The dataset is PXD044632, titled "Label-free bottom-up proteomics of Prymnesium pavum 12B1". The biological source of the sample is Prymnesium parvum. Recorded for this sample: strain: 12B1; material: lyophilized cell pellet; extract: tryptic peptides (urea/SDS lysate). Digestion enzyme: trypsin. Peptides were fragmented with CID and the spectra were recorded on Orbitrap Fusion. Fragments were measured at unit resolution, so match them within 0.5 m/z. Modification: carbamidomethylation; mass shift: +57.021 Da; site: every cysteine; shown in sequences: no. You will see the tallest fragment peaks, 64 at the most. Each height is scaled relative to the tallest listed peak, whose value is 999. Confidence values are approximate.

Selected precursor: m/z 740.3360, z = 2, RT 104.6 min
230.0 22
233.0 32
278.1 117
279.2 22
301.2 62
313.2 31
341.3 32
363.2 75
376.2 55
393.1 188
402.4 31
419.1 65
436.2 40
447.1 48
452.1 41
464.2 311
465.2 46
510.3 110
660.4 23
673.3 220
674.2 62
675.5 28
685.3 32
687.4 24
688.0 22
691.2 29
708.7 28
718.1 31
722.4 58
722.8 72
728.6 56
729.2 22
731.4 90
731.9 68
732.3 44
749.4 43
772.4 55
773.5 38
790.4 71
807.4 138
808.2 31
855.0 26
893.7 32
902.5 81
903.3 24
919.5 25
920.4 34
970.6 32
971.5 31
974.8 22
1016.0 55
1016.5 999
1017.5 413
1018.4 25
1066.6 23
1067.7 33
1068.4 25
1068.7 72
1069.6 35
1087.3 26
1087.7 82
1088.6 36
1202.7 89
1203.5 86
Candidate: YNDAPFVYFGMR
How sure: 0.99
Theoretical neutral mass: 1478.6653 Da
Precursor mass error: -5.3 ppm
Share of listed intensity explained: 69%
Bonds covered: 8 of 11
Organism: Prymnesium parvum
Order not shown by the fragments: Y1-N2, G10-R12
Fragment annotation: 1016.5: y8, 1017.5: y8 13C, 464.2: b4, 673.3: y5, 393.1: b3, 807.4: b7, 278.1: b2, 510.3: y4, 731.4: precursor-H2O(2+), 1202.7: y10, 1087.7: y9, 902.5: y7-NH3, 363.2: y3, 790.4: b7-NH3, 674.2: y5 13C, 376.2: b3-NH3, 772.4: y6, 447.1: b4-NH3, 465.2: b4 13C, 436.2: a4, 1088.6: y9 13C, 808.2: b7 13C, 919.5: y7